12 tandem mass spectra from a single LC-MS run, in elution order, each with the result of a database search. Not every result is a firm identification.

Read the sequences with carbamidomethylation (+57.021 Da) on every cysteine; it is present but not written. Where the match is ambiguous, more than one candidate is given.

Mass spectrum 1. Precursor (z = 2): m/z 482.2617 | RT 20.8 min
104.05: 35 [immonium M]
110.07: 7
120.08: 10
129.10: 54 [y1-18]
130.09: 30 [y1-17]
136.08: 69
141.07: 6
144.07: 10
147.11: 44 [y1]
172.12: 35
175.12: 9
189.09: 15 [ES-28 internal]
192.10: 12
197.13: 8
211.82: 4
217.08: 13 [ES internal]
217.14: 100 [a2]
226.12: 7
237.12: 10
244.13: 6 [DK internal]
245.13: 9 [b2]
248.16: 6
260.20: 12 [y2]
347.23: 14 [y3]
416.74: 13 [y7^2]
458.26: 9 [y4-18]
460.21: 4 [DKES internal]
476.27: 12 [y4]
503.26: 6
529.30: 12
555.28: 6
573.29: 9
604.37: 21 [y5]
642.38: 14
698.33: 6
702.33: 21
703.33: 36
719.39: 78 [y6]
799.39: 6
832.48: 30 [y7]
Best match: MIDKESLK (0.99)

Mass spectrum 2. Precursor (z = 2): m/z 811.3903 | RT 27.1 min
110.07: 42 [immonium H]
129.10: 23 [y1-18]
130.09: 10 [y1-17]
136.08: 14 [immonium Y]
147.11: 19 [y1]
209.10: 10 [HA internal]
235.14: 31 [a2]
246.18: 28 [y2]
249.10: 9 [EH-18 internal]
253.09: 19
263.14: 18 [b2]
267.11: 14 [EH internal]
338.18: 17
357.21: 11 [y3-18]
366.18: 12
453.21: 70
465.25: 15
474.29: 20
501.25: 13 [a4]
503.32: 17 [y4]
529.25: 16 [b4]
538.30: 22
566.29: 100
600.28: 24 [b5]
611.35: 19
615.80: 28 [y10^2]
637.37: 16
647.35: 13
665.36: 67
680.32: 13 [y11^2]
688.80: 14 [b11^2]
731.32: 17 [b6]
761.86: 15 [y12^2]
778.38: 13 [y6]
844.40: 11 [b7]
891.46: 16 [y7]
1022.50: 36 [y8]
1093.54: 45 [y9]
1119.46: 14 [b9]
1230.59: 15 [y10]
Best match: VYEHAMLCDKEVK (0.99)

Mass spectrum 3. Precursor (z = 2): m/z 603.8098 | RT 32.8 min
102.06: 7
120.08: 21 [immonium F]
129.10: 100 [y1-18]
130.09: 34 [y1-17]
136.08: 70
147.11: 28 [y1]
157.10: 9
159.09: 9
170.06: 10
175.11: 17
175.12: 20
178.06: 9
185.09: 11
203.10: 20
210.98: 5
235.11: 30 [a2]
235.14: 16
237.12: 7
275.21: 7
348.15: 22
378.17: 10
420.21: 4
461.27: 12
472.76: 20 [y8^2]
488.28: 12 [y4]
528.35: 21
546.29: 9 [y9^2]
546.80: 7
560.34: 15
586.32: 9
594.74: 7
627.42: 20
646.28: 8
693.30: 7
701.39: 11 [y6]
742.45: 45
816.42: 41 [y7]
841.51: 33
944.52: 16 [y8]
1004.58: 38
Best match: DFKDNVNNLK (0.99)
Looks chimeric with: TTYVDVGPVKK (2+, m/z 603.84): b2 203.10, y2 275.21, y5 528.35, y6 627.42, y7 742.45, y8 841.51, y9 1004.58

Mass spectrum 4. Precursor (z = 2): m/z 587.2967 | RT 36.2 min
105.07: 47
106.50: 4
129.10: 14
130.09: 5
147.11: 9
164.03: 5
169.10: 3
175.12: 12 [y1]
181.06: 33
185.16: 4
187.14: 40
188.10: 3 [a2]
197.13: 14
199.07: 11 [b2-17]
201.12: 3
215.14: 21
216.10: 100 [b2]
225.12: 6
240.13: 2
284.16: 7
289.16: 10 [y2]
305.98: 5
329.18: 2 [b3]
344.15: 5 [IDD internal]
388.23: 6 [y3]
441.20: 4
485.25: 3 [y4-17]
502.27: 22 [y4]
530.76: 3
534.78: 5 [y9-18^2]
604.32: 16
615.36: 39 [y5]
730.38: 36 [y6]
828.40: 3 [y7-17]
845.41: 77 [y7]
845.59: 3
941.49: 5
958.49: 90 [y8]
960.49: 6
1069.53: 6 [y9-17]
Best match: SQIDDINVNR (0.99)

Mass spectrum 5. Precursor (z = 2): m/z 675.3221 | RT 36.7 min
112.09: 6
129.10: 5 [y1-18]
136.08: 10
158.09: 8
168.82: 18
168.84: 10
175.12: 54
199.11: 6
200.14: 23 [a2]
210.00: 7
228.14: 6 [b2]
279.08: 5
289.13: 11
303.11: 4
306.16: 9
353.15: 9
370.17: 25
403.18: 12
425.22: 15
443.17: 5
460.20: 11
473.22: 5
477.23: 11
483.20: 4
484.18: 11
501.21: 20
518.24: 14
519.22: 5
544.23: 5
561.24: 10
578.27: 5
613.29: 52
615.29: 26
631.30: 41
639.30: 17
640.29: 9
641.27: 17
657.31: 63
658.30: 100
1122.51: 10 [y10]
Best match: NIDDIQASQMSK (0.60); or something unlisted (0.40)

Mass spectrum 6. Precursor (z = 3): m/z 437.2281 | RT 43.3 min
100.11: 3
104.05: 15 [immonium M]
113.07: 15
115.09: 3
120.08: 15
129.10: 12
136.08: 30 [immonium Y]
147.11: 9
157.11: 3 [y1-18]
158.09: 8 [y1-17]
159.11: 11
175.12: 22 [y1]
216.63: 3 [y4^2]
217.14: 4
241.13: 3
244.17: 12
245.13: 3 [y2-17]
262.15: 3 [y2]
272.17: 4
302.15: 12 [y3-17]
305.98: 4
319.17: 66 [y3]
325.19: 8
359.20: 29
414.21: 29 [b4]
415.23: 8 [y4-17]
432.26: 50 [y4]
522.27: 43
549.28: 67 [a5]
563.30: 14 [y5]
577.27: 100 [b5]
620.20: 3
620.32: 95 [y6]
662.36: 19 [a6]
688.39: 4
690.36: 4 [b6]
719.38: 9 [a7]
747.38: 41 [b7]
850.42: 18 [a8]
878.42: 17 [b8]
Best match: REAGYIGMIGSR (0.99)

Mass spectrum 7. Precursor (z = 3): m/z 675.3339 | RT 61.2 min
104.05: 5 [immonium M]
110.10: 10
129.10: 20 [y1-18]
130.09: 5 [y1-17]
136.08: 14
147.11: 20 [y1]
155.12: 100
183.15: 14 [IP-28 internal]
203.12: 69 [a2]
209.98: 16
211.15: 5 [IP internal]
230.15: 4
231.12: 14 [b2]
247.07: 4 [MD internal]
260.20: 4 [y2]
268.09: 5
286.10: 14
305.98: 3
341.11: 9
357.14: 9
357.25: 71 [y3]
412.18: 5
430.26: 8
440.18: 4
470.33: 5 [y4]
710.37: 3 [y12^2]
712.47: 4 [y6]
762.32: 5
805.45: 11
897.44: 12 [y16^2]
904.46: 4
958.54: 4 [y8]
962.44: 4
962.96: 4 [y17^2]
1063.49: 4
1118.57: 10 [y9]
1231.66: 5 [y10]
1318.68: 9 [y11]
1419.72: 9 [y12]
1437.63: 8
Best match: VMDSTATSLCMDNKIPIK (0.99)

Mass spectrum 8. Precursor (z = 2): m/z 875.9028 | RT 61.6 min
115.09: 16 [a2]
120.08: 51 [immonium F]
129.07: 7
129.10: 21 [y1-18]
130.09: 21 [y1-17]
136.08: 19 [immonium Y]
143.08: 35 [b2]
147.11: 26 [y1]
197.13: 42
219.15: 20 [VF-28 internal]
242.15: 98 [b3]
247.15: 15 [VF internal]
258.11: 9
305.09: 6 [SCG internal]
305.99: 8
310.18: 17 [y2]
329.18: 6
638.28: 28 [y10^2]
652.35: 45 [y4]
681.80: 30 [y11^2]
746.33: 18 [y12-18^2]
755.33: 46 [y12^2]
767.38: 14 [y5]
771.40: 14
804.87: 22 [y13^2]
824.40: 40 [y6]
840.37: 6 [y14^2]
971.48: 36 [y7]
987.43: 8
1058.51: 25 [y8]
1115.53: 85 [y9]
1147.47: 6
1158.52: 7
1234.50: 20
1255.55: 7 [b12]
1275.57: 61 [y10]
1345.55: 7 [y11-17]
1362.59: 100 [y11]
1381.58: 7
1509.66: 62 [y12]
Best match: AAVFSCGSFGDRWYK (0.99)

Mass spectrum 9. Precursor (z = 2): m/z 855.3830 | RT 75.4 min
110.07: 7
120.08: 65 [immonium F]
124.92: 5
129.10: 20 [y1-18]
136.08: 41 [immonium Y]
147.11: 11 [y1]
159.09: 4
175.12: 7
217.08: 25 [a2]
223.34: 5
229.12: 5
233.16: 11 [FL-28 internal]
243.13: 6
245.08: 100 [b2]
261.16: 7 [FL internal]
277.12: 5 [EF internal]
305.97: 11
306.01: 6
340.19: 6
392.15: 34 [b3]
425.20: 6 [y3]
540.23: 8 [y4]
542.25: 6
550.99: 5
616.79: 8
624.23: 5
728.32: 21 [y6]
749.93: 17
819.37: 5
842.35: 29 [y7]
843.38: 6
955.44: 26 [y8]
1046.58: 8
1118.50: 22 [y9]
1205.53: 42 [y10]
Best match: DEFLSYINSTDYDK (0.99)

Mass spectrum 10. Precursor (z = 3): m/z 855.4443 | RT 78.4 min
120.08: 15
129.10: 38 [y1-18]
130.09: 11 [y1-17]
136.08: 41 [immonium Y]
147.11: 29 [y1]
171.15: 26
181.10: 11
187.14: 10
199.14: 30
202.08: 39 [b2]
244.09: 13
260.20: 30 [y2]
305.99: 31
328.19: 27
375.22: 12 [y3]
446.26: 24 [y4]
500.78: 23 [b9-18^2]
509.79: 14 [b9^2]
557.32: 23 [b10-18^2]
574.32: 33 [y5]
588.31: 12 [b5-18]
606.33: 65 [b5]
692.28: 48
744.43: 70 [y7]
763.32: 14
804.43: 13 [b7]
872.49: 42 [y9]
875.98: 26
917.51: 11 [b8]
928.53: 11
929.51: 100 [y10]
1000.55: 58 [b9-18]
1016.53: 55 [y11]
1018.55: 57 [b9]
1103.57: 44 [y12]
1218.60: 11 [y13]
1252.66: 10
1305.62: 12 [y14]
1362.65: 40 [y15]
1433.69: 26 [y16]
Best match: SNYKIPTLTIAGSDSSGGAGIQADLK (0.99)

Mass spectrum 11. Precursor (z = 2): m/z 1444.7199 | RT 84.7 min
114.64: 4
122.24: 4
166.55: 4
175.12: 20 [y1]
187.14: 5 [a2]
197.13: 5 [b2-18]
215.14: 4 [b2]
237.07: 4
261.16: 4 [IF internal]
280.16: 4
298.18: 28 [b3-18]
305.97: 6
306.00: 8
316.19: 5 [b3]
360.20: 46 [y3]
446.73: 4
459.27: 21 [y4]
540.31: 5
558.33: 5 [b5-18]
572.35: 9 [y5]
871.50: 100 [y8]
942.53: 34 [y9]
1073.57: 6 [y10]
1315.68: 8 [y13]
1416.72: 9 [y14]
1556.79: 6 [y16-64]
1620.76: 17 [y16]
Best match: ITTIFVNNTTYGM[Oxidation]TGGQMAPTTLVGQR (0.90)

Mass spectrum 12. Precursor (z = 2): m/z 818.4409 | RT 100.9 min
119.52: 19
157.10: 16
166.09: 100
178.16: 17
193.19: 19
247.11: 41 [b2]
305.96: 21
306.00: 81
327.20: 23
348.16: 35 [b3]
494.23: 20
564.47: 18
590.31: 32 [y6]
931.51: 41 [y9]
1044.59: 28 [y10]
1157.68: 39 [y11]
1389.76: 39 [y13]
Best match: VM[Oxidation]TMLLIVEALDSGK (0.90)

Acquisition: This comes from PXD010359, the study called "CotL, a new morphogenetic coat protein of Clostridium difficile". Sampled organism(s): Clostridioides difficile 630. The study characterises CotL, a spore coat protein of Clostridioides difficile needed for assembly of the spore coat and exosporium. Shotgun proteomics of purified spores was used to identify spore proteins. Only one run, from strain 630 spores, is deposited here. Digestion enzyme: trypsin. Acquisition: HCD on Q Exactive HF.